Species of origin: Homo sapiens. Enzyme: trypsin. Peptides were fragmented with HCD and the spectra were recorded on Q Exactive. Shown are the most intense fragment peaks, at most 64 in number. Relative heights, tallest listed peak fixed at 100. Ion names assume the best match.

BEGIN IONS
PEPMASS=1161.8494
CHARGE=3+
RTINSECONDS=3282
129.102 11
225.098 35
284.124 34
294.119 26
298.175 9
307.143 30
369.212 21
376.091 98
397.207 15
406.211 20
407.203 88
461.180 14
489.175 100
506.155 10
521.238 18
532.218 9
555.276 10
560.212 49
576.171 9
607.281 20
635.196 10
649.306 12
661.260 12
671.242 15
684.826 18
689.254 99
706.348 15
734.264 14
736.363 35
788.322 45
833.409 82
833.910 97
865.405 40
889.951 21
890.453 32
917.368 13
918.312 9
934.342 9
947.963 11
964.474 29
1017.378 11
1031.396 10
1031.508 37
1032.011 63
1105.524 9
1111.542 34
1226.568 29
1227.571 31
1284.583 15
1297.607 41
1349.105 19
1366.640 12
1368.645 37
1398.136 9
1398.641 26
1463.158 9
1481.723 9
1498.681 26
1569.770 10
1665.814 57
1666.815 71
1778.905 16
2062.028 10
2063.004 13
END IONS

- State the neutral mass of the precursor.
  Neutral mass = 3 × (m/z − 1.00728) = 3482.526 Da.

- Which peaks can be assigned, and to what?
  129.102 [y1-H2O], 225.098 [b2], 284.124 [internal-PAD], 298.175 [internal-LPS], 307.143 [y2], 369.212 [internal-PSLA], 376.091 [b3], 397.207 [internal-PADL], 406.211 [y3], 461.180 [a4], 489.175 [b4], 506.155 [internal-NDEM[Oxidation]], 521.238 [y4], 532.218 [a5], 555.276 [internal-PSLAAD], 560.212 [b5], 649.306 [y11(2+)], 661.260 [a6], 671.242 [b6-H2O], 684.826 [y12(2+)], 689.254 [b6], 736.363 [y6], 788.322 [b7], 833.409 [y15(2+)], 833.910 [y15(2+) isotope], 865.405 [y7], 889.951 [y16(2+)], 890.453 [y16(2+) isotope], 917.368 [b8], 964.474 [y8], 1031.508 [y19(2+)], 1032.011 [y19(2+) isotope], 1111.542 [y9], 1226.568 [y10], 1227.571 [y10 isotope], 1297.607 [y11], 1368.645 [y12], 1398.136 [y25(2+)], 1398.641 [y25(2+) isotope], 1481.723 [y13], 1665.814 [y15], 1666.815 [y15 isotope], 1778.905 [y16], 2062.028 [y19]

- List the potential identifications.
  SHC[Trioxidation]IAEVENDEM[Oxidation]PADLPSLAADFVESKDVC[Carbamidomethyl]K (fairly confident, 90%)